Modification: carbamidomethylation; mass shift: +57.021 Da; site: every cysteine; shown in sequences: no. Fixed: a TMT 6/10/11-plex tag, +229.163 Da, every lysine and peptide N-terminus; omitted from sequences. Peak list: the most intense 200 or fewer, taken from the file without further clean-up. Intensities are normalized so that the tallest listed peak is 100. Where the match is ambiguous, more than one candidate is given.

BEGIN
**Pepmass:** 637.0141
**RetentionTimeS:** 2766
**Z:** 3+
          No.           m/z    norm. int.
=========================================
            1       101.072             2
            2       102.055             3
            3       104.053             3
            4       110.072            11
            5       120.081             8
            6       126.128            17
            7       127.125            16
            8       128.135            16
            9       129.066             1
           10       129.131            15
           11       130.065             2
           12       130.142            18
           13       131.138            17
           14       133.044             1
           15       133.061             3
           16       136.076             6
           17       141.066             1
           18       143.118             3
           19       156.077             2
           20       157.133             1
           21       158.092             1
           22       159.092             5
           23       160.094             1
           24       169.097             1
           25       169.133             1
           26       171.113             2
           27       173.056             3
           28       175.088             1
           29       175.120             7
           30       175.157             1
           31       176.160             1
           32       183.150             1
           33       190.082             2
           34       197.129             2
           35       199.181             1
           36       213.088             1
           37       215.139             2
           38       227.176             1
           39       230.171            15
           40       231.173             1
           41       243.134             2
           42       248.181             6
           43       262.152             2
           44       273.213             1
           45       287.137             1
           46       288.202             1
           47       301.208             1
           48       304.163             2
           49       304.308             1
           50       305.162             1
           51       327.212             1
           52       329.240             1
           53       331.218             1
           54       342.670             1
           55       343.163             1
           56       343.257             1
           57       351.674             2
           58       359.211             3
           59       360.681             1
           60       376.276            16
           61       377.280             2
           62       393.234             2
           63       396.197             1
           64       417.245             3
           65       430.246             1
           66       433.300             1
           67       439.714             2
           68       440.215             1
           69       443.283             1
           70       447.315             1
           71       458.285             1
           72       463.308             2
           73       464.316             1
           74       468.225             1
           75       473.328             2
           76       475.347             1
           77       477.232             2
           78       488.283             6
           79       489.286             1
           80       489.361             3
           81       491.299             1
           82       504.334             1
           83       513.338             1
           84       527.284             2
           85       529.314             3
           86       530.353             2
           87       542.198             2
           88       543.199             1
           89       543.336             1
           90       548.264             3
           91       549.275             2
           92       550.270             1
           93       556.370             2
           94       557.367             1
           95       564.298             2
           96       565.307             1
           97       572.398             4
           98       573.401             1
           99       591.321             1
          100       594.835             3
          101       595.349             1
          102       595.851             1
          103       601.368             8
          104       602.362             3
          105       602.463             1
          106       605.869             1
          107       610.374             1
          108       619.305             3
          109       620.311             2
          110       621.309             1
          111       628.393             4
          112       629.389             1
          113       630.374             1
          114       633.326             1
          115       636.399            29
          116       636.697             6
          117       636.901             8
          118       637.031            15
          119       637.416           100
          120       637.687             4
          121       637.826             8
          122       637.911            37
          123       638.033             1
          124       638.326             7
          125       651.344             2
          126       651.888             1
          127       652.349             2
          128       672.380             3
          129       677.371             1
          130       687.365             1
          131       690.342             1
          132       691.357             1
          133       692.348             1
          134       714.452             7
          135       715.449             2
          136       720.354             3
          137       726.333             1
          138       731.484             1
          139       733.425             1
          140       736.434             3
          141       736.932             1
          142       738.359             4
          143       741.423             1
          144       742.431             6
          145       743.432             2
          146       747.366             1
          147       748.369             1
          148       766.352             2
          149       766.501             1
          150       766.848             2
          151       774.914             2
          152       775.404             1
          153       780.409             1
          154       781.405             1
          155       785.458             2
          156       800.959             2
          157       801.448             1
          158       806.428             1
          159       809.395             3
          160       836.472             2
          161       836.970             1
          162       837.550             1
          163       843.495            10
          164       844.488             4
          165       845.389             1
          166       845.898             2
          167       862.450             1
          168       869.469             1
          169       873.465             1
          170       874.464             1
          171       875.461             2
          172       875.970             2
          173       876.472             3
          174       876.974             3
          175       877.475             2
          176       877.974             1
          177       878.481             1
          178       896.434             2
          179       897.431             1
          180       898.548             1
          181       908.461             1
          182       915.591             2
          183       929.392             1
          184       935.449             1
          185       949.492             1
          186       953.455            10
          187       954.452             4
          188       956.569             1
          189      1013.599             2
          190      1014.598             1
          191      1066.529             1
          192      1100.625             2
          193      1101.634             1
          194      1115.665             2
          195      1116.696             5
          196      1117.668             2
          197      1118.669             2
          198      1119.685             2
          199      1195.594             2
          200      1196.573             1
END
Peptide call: YGNSSASGIEILAIER
P(correct): 99%
Chemical formula: C80[13C]4H138N21[15N]O28
Theoretical neutral mass: 1908.0155 Da
Mass error: +2.6 ppm
Bonds covered: 13 of 15
Neutral mass: 1908.020 Da
Ions assigned: 175.120 is y1 +R, 304.163 is y2 +E, 417.245 is y3 +I, 488.283 is y4 +A, 601.368 is y5 +L, 714.452 is y6 +I, 843.495 is y7 +E, 956.569 is y8 +I, 1013.599 is y9 +G, 1100.625 is y10 +S, 393.234 is b1 +Y, 564.298 is b3 +GN, 738.359 is b5 +SS, 809.395 is b6 +A, 896.434 is b7 +S, 953.455 is b8 +G, 1066.529 is b9 +I, 1195.594 is b10 +E, 158.092 is y1-NH3, 287.137 is y2-NH3, 633.326 is b4-H2O, 720.354 is b5-H2O, 935.449 is b8-H2O, 781.405 is a6, 102.055 is imm(E), 136.076 is imm(Y), 230.171 is tag ion, 126.128 is reporter, 127.125 is reporter, 128.135 is reporter, 129.131 is reporter, 130.142 is reporter, 131.138 is reporter, 231.173 is tag ion 13C, 489.286 is y4 13C, 715.449 is y6 13C, 897.431 is b7 13C, 954.452 is b8 13C, 1014.598 is y9 13C, 1101.634 is y10 13C

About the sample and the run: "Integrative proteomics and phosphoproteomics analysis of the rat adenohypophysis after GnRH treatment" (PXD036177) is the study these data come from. Taxonomy: Rattus norvegicus. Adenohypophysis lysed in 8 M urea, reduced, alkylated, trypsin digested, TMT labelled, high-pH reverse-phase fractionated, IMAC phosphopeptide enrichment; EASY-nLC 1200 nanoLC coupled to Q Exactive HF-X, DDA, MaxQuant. Experimental condition: material: adenohypophysis; multiplexed conditions: negative control and GnRH (gonadorelin) treated. Enzymatic digestion was performed using trypsin. MS/MS fragmentation: HCD.